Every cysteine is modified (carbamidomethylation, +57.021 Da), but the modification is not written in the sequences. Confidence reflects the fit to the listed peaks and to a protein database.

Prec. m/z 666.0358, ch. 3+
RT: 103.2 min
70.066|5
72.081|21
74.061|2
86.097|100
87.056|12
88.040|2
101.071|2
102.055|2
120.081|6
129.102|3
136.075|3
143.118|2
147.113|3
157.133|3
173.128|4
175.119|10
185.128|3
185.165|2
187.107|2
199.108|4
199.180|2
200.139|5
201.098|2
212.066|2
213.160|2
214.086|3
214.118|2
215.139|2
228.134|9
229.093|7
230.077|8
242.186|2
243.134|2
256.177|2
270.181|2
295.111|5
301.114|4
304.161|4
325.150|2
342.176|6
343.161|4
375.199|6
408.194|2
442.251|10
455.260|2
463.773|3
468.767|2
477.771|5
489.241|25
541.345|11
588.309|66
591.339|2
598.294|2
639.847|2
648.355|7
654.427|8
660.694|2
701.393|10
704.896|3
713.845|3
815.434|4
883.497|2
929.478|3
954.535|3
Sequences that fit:
1. VRVSVLNDALNNIVNAER	0.99
Formula: C84H146N28O28; Calculated monoisotopic mass: 1995.0861 Da; Intensity explained: 87%; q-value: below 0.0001; Source protein: Small subunit ribosomal protein S22-A (CNAG_01951, J9VXK6); Position in protein: 2-19
Assigned peaks: 72.081 = immonium V, 86.097 = immonium L/I, 87.056 = immonium N, 88.040 = immonium D, 102.055 = immonium E, 120.081 = b2-NH3++, 157.133 = int AL-CO, 175.119 = y1+, 185.128 = int AL, 185.165 = int VL-CO, 187.107 = int VS, 200.139 = int LN-CO, 201.098 = int NN-CO, 213.160 = int VL, 214.118 = int VN, 228.134 = int LN, 229.093 = int NN, 230.077 = int ND, 256.177 = b2+, 301.114 = int NDA, 304.161 = y2+, 342.176 = int LNN, 343.161 = int LND, 375.199 = y3+, 442.251 = b8++, 455.260 = int LNNI, 468.767 = b9-H2O++, 477.771 = b9++, 489.241 = y4+, 541.345 = b5+, 588.309 = y5+, 591.339 = b11++, 639.847 = b12-NH3++, 648.355 = b12++, 654.427 = b6+, 701.393 = y6+, 704.896 = b13++, 815.434 = y7+, 883.497 = b8+, 929.478 = y8+, 954.535 = b9+

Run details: Sample: Cryptococcus neoformans VNI. Recorded for this sample: strain: clinical isolate 2807 (VNI); material: cytoplasmic protein extract of yeast cells; medium: minimal medium. Protein digestion was performed with trypsin. Tandem mass spectra were obtained on Q Exactive HF.